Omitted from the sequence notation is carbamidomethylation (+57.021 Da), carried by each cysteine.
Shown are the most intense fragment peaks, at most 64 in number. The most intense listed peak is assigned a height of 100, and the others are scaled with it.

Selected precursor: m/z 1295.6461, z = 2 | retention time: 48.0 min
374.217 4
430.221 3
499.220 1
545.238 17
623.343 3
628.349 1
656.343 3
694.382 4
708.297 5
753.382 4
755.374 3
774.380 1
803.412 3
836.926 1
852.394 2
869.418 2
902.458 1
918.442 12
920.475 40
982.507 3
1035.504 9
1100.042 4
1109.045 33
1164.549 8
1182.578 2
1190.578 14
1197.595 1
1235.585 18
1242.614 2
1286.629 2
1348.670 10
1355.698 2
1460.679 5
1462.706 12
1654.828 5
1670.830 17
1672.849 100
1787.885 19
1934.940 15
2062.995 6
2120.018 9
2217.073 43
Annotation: y5 at 623.343, y6 +A at 694.382, y8 +PE at 920.475, y9 +D at 1035.504, y10 +E at 1164.549, y11 +A at 1235.585, y12 +L at 1348.670, y13 +N at 1462.706, y15 +PL at 1672.849, y15^2+ at 836.926, y16 +D at 1787.885, y17 +F at 1934.940, y19 +GA at 2062.995, y20 +G at 2120.018, y21 +P at 2217.073, y21^2+ at 1109.045, y22^2+ +Y at 1190.578, b7 at 656.343, b8 +F at 803.412, b9 +D at 918.442, b12 +PLN at 1242.614, b13 +L at 1355.698, b16 +AED at 1670.830, y8-18 at 902.458, y15-18 at 1654.828, y21-18^2+ at 1100.042, a7 at 628.349, prec-18^2+ at 1286.629, int(PGGAFD) at 545.238
Possible sequences:
#1 PLYPGGAFDPLNLAEDPEAFSELK (99%)
Molecular formula: C120H176N26O38 | Monoisotopic mass: 2589.2639 Da | Error: +5.3 ppm | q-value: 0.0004 | Observed mass: 2589.278 Da | Specificity: one end was not made by the enzyme | Order not shown by the fragments: P1-L2, G6-A7, P10-L11, P17-E18, F20-K24

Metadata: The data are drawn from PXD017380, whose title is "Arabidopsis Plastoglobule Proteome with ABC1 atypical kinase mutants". Taxonomy: Arabidopsis thaliana. Sample details: strain: Col-0; time: 2.5 weeks growth; medium: soil, 16 hour photoperiod. Digestion was done with trypsin. Spectrometer: Q Exactive.